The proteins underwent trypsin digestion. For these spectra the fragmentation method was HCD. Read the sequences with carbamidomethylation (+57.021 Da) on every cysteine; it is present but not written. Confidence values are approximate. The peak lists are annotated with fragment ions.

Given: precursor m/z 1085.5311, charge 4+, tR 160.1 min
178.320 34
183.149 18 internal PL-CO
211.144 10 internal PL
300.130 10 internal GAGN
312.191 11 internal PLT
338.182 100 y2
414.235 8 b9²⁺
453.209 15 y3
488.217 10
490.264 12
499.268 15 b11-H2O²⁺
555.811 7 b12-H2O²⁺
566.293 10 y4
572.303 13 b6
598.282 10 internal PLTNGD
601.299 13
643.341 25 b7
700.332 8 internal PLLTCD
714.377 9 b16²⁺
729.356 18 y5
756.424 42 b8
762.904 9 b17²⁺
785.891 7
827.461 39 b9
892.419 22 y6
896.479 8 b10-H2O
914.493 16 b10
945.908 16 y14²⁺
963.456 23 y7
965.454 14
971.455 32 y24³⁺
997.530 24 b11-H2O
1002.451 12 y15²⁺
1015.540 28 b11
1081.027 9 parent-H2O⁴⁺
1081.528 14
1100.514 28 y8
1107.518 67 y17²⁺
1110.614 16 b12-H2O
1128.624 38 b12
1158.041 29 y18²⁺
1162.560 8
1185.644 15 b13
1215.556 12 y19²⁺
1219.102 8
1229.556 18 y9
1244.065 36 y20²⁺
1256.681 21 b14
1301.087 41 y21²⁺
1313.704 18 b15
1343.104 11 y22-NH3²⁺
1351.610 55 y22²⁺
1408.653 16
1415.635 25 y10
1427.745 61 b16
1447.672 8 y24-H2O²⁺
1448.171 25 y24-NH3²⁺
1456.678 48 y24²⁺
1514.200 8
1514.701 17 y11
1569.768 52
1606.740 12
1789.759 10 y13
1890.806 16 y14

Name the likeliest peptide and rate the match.
KADGSLALASTIGAGNPLTNGDTPLLTCDVWEHAYYIDYR [0.99]

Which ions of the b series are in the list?
b6, b7, b8, b9, b10, b11, b12, b13, b14, b15, b16 and b17.

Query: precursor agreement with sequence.
The calculated m/z equals 1085.5299; accordingly, the error equals +1.1 ppm.

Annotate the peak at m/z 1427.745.
Identity of m/z 1427.745: b16 - the first 16 residues (KADGSLALASTIGAGN), charge 1+.